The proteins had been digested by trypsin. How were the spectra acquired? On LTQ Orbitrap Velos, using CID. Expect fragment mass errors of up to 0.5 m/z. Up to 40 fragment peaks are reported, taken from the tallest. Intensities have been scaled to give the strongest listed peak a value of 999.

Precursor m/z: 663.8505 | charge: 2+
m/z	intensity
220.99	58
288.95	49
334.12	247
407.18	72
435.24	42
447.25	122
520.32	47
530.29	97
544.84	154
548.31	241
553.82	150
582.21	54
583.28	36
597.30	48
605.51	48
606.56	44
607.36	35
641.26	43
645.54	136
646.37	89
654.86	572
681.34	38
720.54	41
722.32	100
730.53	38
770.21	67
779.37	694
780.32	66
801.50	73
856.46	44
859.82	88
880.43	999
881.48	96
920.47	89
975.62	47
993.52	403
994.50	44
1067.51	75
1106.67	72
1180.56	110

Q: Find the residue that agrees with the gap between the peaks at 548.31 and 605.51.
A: Observed difference: 57.20. Matching residue: glycine (G). Residue mass: 57.02.

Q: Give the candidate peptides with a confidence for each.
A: GYLLTGDEAFLK
Assignment confidence: secure
Competing matches: n/a

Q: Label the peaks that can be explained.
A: {"y8": 880.43, "y7": 779.37, "prec-H2O++": 654.86, "y9": 993.52, "b3": 334.12, "b5": 548.31, "y10-H2O++": 544.84, "y10++": 553.82, "b4": 447.25, "b11": 1180.56, "y6": 722.32, "b5-H2O": 530.29, "y8 isotope": 881.48, "b9": 920.47, "b10": 1067.51, "y3": 407.18, "y10": 1106.67, "y7 isotope": 780.32, "b2": 220.99, "b6": 605.51, "a5": 520.32, "y9-H2O": 975.62, "y9 isotope": 994.50, "b7": 720.54, "y5": 607.36}

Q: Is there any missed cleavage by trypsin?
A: None were missed.

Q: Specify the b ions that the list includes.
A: b2, b3, b4, b5, b6, b7, b9, b10 and b11.

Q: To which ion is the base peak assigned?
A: Peak at m/z 880.43, assigned y8: the last 8 residues (TGDEAFLK), charge 1+.

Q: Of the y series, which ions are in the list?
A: y3, y5, y6, y7, y8, y9 and y10.